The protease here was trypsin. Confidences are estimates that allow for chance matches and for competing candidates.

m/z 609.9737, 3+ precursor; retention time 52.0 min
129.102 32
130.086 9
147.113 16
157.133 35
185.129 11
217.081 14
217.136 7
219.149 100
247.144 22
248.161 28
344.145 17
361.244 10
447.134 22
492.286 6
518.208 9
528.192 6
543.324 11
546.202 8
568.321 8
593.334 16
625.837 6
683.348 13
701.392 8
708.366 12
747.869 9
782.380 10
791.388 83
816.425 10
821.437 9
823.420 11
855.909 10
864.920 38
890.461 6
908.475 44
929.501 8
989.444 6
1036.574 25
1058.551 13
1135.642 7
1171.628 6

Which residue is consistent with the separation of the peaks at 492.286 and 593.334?
They sit 101.048 apart, and that matches threonine (T) (residue mass 101.048).

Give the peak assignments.
y1-H2O 129.10; y1-NH3 130.09; y1 147.11; internal SE 217.08; a2 219.15; b2 247.14; y2 248.16; y3 361.24; internal SEDD 447.13; y4 492.29; y10 2+ 568.32; y5 593.33; y11 2+ 625.84; y12 2+ 683.35; y6 708.37; y13 2+ 747.87; y14 2+ 791.39; y7 821.44; y15-H2O 2+ 855.91; y15 2+ 864.92; y8-H2O 890.46; y8 908.48; b9-H2O 989.44; y9 1036.57; y10 1135.64

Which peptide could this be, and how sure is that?
VFSEDDVKSLDTMLTK, probability 0.99

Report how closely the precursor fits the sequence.
The theoretical m/z is 609.9730, which gives an error of +1.1 ppm.

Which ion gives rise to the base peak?
Ion: a2. m/z: 219.149. Corresponds to the first 2 residues (VF), charge 1+, minus CO.

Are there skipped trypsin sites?
1; cleavage was missed after K8.